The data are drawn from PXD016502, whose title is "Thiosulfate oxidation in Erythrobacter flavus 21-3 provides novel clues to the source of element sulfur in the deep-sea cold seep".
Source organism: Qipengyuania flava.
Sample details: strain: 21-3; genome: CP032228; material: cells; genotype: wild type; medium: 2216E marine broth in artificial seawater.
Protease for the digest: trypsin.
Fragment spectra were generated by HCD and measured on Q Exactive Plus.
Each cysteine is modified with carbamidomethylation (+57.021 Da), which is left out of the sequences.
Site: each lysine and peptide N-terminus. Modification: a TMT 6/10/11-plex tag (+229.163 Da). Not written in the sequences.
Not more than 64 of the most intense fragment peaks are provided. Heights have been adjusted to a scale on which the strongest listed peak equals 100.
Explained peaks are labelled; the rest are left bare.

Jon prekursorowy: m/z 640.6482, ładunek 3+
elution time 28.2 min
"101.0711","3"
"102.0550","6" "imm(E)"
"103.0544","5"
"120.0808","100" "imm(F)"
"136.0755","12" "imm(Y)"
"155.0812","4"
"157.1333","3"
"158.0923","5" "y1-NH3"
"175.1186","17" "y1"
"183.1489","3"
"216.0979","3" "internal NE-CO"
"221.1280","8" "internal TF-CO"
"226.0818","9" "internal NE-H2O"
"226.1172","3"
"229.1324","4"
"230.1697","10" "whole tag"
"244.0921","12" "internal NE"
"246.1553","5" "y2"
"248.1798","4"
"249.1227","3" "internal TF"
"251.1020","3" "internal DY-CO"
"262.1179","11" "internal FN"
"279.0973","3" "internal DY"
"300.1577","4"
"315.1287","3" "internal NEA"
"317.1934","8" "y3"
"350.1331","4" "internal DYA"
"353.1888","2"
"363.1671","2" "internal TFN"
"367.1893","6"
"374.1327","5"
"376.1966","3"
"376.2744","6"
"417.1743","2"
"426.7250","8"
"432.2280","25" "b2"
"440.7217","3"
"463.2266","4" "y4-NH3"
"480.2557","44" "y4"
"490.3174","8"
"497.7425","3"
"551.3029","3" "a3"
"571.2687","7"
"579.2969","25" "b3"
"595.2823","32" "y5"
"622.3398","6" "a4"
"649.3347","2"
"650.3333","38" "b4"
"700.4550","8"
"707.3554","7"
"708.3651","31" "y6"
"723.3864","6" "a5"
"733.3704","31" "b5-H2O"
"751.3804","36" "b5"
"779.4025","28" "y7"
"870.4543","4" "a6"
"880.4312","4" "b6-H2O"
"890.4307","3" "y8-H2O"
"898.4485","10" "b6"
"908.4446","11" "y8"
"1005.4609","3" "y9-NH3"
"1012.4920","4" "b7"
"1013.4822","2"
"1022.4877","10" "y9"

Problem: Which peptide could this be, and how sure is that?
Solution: SDFATFNEALDYAAR, 0.99

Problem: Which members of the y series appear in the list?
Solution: y1, y2, y3, y4, y5, y6, y7, y8 and y9.

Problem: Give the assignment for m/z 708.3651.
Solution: Peak at m/z 708.3651, assigned y6: the last 6 residues (LDYAAR), charge 1+.

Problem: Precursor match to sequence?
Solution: Compared with the calculated m/z (640.6494), the error amounts to -1.9 ppm.